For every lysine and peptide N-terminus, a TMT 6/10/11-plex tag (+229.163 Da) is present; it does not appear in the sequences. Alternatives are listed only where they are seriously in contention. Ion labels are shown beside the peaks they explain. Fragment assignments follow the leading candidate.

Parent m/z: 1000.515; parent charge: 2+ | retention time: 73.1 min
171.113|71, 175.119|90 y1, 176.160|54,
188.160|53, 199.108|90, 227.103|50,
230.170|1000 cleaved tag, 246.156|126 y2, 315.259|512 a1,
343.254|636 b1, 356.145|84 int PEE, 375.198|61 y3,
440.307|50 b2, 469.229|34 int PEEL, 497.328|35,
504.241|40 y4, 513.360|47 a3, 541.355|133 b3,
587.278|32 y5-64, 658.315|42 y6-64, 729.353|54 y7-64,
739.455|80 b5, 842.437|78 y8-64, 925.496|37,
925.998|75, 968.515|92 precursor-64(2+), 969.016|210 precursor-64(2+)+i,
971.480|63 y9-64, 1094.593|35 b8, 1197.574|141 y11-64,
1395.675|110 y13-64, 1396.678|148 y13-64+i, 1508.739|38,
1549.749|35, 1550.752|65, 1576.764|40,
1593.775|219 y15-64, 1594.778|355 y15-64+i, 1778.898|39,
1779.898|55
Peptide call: LPTPTPEELAAM[Oxidation]EEAR
Conf.: firm, 99%
Close rivals: -
PTMs: oxidation on M12 | Calculated monoisotopic mass: 1999.0135 Da | Cleavages seen: 9 of 15 | Organism: Drosophila melanogaster | Measured neutral mass: 1999.015 Da | Order not fixed by the main ion series: P4-T5, P6-E8, L9-M12

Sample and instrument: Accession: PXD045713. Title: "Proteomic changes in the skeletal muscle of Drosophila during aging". Biological source: Drosophila melanogaster. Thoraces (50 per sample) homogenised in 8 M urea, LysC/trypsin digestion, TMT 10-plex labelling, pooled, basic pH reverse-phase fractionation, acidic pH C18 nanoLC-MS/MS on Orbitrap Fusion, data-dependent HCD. The sample: run type: fraction series; strain: w1118; material: thorax (skeletal muscle), male; mixed conditions: age 1 week and 8 weeks; fraction: 11. The digesting enzyme was trypsin. Fragmentation: HCD; instrument: Orbitrap Fusion.